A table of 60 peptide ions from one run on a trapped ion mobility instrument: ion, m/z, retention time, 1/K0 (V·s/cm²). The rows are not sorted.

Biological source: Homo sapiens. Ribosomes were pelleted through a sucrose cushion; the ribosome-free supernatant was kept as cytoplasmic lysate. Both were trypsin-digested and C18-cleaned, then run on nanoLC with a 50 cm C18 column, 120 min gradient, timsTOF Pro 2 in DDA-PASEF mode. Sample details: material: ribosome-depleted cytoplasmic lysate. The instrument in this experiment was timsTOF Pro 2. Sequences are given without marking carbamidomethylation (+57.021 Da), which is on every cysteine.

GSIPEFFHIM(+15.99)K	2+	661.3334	70.8	0.980
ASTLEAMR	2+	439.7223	25.7	0.781
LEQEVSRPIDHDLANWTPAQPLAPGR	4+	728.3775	72.2	0.975
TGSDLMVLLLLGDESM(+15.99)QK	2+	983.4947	104.8	1.262
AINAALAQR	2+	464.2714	29.3	0.829
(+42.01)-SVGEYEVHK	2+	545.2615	22.0	0.836
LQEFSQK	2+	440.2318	19.1	0.777
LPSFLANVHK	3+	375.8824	59.0	0.711
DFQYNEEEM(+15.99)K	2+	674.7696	29.4	0.927
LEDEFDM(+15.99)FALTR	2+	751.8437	79.8	1.001
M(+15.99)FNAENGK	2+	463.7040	11.2	0.756
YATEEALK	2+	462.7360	22.5	0.786
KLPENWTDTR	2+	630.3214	35.0	0.919
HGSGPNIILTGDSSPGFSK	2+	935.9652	58.3	1.099
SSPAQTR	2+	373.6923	6.4	0.712
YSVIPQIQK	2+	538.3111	57.9	0.855
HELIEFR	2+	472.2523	43.5	0.849
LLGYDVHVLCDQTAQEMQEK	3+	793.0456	73.7	1.025
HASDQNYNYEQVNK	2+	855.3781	18.6	1.031
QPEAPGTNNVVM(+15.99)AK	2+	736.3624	29.7	0.976
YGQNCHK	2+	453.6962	2.0	0.764
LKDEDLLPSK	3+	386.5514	37.6	0.752
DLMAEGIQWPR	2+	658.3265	82.9	0.935
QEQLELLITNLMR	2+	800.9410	104.7	1.061
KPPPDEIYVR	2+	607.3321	30.2	0.913
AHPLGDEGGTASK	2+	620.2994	10.2	0.900
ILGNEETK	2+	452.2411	16.6	0.787
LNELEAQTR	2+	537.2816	25.3	0.852
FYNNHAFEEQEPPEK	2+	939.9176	36.9	1.103
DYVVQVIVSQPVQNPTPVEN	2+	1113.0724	94.7	1.198
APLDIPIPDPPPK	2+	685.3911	82.1	0.964
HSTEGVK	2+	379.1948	1.3	0.751
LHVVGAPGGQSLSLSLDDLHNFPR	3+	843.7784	85.0	1.061
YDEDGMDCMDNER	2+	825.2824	33.4	1.011
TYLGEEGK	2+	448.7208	18.6	0.778
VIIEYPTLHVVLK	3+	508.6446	82.7	0.824
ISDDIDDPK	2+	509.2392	25.0	0.829
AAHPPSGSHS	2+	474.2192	7.9	0.823
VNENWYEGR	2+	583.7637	36.0	0.864
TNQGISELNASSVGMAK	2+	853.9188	55.1	1.085
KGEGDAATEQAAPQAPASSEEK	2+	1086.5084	19.4	1.181
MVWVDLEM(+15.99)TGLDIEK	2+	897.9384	98.1	1.095
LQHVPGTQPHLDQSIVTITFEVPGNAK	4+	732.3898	82.7	0.885
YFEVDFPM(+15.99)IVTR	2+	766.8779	95.4	1.019
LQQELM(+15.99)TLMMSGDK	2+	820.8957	72.1	1.048
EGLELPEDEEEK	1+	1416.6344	50.2	1.553
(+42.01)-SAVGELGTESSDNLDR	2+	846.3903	56.5	1.054
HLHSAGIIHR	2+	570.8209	11.4	0.900
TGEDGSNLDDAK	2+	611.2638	14.1	0.903
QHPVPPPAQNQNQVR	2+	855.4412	17.8	1.040
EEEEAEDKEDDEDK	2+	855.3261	9.0	1.011
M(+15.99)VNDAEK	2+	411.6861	6.9	0.752
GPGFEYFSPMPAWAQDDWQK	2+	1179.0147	103.8	1.261
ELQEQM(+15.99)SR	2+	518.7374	9.7	0.806
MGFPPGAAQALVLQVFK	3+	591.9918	104.8	0.912
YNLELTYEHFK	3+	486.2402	62.8	0.783
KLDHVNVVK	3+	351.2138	15.7	0.726
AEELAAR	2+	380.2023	13.7	0.738
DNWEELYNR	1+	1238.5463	58.3	1.539
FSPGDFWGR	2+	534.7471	74.0	0.836